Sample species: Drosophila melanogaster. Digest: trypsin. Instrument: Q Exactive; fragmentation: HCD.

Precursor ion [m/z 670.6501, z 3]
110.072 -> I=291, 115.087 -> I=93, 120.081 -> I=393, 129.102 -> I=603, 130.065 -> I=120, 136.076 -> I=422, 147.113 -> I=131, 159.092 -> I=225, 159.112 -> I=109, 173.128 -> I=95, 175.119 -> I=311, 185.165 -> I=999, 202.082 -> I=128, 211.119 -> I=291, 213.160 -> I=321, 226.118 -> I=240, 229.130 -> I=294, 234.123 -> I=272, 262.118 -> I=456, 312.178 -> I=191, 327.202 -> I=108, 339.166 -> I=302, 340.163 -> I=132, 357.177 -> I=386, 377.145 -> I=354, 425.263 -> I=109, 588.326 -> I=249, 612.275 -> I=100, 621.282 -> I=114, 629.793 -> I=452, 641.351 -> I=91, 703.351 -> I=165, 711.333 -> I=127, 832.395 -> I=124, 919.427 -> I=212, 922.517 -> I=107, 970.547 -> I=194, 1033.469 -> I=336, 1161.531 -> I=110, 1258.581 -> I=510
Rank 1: VINFDYPQNSEDYIHR - 99%
Modifications: none
Chemical formula: C90H128N24O29
Mass error: +0.3 ppm
Share of listed intensity explained: 69%
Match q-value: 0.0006
Taxon: Drosophila melanogaster
Peptide ends: one end was not made by the enzyme
What each peak is: a2 185.165; y10 1258.581; NF internal 262.118; y10++ 629.793; imm(Y) 136.076; imm(F) 120.081; NFD internal 377.145; y8 1033.469; b2 213.160; y1 175.119; imm(H) 110.072; NF-CO internal 234.123; y4 588.326; PQ internal 226.118; y7 919.427; y2 312.178; y5 703.351; PQN internal 340.163; NS internal 202.082; y11++ 711.333; y6 832.395; y10-NH3++ 621.282; y9 1161.531; y3 425.263; b3 327.202